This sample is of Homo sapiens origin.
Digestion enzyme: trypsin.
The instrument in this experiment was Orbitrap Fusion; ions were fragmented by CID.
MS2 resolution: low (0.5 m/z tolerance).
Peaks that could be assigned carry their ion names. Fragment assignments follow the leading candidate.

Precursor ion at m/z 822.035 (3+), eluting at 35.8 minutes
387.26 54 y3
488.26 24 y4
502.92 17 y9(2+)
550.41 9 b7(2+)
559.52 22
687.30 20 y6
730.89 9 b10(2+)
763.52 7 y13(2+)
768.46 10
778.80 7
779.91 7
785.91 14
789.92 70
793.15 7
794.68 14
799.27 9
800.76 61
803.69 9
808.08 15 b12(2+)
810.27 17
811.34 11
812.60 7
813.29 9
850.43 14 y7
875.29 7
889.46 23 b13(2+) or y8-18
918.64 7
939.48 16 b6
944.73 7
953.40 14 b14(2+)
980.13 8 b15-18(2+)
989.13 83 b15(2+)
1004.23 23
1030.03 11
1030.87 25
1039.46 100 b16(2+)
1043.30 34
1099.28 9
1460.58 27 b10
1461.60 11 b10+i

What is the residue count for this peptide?
The peptide is 19 residues long.

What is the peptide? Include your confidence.
(+229.16)-M(+15.99)IGTYQC(+57.02)SC(+57.02)NPGYQATPDR, 99%

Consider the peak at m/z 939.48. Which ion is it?
At m/z 939.48 the ion is b6, which denotes the first 6 residues (MIGTYQ), charge 1+.

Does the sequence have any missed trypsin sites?
No missed cleavages.

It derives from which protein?
Fibrillin-2 (FBN2, P35556), residues 1219 to 1237.